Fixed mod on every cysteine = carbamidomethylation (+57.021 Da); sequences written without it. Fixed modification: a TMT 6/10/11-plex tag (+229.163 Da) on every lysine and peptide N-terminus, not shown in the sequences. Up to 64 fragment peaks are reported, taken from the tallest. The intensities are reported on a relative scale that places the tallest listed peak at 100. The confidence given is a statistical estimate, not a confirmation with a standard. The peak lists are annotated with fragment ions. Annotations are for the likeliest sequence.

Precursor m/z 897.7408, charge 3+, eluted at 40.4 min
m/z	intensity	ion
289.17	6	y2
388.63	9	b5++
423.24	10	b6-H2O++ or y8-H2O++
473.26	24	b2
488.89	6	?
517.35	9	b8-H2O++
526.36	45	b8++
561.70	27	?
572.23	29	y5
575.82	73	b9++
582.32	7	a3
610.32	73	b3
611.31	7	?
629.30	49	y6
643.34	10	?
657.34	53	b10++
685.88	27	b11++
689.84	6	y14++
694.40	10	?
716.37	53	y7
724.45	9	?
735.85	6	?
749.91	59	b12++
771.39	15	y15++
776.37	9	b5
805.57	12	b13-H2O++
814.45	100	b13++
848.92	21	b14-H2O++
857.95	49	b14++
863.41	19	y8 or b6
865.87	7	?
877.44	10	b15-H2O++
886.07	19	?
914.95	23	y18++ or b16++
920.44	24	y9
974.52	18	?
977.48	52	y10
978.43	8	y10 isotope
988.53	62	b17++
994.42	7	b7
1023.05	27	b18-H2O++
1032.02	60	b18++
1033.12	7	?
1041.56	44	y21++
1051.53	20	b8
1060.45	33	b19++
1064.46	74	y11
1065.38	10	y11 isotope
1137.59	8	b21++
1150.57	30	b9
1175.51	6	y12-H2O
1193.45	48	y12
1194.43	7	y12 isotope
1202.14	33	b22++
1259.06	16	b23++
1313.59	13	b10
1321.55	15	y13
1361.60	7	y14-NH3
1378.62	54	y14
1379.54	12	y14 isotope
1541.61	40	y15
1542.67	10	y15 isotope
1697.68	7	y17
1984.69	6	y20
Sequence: QDHPS[-18.0106]SMGVYGQESGGFSGPGENR
Match probability: 55%
Alternatives: QDHPSS[-18.0106]MGVYGQESGGFSGPGENR (prob. 25%); none of these (prob. 20%)
The peaks do not settle the modification site.
Protein match: RNA-binding protein EWS (EWSR1, Q01844); Protein positions: 269-292; Species: Homo sapiens

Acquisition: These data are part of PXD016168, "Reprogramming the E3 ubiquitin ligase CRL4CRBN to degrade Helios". The sample was obtained from Homo sapiens. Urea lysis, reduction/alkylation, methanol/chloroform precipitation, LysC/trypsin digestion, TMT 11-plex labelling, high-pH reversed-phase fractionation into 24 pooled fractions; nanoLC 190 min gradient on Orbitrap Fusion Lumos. The sample was digested using trypsin. The fragmentation method was CID, and the measurements were made on Orbitrap Fusion Lumos. Fragments were measured at unit resolution, so match them within 0.5 m/z.